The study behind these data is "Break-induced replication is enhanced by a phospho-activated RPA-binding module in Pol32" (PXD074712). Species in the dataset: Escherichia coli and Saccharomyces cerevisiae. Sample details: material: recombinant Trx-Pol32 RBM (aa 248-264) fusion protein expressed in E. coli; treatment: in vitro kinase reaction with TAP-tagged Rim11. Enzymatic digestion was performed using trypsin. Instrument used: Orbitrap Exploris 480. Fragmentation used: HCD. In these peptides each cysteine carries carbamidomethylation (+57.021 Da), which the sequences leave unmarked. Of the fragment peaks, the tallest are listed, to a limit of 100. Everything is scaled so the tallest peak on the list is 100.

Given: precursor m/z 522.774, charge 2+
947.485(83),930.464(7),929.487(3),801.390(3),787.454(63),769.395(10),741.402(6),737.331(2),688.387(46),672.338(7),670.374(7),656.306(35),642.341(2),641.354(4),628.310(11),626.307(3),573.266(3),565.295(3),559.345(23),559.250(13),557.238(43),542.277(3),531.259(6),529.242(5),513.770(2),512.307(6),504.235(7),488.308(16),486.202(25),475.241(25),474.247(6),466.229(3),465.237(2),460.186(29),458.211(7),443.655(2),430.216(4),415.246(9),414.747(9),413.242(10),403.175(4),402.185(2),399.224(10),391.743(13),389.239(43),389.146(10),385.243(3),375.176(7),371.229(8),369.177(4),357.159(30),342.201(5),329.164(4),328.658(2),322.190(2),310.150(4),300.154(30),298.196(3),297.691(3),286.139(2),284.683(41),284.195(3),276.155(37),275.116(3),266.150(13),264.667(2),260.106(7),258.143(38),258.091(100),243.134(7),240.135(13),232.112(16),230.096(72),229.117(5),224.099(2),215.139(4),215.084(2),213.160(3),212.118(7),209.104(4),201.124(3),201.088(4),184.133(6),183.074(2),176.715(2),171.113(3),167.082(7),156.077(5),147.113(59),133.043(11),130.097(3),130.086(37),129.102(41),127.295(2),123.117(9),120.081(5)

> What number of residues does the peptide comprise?
Residues: 9.

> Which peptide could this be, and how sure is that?
PCVEAVLEK, probability 99%

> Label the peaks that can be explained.
258.09 is b2 | 947.49 is y8 | 230.10 is a2 | 787.45 is y7 | 147.11 is y1 | 688.39 is y6 | 389.24 is y3 | 557.24 is b5 | 129.10 is y1-H2O | 258.14 is y2-H2O | 130.09 is y1-NH3 | 276.16 is y2 | 656.31 is b6 | 300.15 is int(VEA) | 357.16 is b3 | 460.19 is int(CVEA) | 486.20 is b4 | 559.35 is y5 | 488.31 is y4 | 232.11 is int(CV-CO) | 628.31 is a6 | 133.04 is imm(C(cam)) | 769.40 is b7 | 413.24 is int(EAVL) | 389.15 is int(CVE) | 399.22 is int(VEAV) | 371.23 is y3-H2O | 670.37 is y6-H2O | 930.46 is y8-NH3 | 260.11 is int(CV) | 243.13 is int(LE) | 474.25 is y8^2 | 529.24 is a5 | 229.12 is int(VE) | 342.20 is int(VLE) | 201.09 is int(EA) | 329.16 is a3 | 215.14 is int(LE-CO) | 284.20 is int(AVL) | 201.12 is int(VE-CO) | 213.16 is int(VL) | 171.11 is int(AV) | 513.77 is precursor-H2O^2 | 465.24 is y8-H2O^2 | 183.07 is int(EA-H2O)

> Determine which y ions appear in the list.
y1, y2, y3, y4, y5, y6, y7 and y8.

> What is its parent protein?
UDP-N-acetylmuramate--L-alanyl-gamma-D-glutamyl-meso-2,6-diaminoheptandioate ligase (mpl, P37773, Escherichia coli), residues 76 to 84.

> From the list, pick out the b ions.
b2, b3, b4, b5, b6 and b7.